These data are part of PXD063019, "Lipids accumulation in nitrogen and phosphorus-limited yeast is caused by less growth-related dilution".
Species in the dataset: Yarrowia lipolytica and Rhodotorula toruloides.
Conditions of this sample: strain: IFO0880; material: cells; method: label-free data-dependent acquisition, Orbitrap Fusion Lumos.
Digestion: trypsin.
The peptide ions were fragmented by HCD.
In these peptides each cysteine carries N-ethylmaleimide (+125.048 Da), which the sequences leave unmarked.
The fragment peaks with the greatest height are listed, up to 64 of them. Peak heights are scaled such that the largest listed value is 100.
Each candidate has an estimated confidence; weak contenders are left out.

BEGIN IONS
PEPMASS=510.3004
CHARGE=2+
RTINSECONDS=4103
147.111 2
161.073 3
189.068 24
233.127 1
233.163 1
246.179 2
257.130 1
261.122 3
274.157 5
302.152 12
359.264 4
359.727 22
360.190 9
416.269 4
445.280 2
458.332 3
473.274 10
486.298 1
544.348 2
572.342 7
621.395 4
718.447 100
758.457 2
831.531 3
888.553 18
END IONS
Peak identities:
147.111,y1+ +K
246.179,y2+ +V
359.264,y3+ +I
458.332,y4+ +V
621.395,y5+ +Y
718.447,y6+ +P
359.727,y6++
831.531,y7+ +I
416.269,y7++
888.553,y8+ +G
189.068,b2+ +MG
302.152,b3+ +I
161.073,a2+
274.157,a3+
233.127,PY-CO internal
261.122,PY internal
360.190,PYV internal
473.274,IPYV internal
572.342,PYVIV internal
Candidate sequences:
1) MGIPYVIVK [99%]
PTMs: none
Chemical formula: C49H82N10O11S
Cleavages seen: 8 of 8
Measured neutral mass: 1018.586 Da
Order not fixed by the main ion series: none